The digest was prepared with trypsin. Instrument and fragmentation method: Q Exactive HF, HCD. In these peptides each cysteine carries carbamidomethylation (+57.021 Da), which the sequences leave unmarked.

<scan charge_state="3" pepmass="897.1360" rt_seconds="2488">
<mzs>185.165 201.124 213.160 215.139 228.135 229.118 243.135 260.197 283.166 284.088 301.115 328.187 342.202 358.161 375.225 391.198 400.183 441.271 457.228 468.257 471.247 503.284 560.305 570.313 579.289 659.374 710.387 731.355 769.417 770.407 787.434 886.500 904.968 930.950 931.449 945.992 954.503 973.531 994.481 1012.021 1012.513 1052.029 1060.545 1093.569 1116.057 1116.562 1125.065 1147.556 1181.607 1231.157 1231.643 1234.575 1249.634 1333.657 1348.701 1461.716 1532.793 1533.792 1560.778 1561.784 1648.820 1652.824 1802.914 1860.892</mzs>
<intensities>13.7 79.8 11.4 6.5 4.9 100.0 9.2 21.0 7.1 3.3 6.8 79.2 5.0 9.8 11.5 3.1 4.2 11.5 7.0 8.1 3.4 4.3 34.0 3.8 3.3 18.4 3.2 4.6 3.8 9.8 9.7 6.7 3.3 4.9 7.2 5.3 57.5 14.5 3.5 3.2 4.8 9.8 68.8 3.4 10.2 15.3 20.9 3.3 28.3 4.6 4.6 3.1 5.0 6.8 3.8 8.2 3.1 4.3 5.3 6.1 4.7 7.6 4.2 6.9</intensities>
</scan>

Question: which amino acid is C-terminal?
Lysine, written K.

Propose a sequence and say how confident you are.
  DLVIEPDVRPGFNTYSVQVGQDLK: high

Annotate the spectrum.
229.118 b2; 201.124 a2; 328.187 b3; 1060.545 y19++; 954.503 y17++; 560.305 y5; 1181.607 y21++; 260.197 y2; 1125.065 y20++; 659.374 y6; 1116.562 y20-NH3++; 973.531 y9; 185.165 internal LV-CO; 375.225 y3; 441.271 b4; 213.160 internal LV; 1116.057 y20-H2O++; 770.407 y7-NH3; 1052.029 y19-NH3++; 787.434 y7; 243.135 internal IE; 468.257 internal PDVR; 1652.824 y15; 301.115 internal GQD; 886.500 y8; 215.139 internal IE-CO; 945.992 y17-NH3++; 342.202 internal VIE; 228.135 internal VQ; 503.284 y4; 400.183 internal VGQD; 570.313 b5; 769.417 y7-H2O; 904.968 y16++; 1012.021 y18++

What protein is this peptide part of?
Titin (A0A480SN35), residues 18000 to 18023 (shared; other genes: 19).

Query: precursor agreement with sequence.
m/z calculated: 897.1326. Resulting error: +3.8 ppm.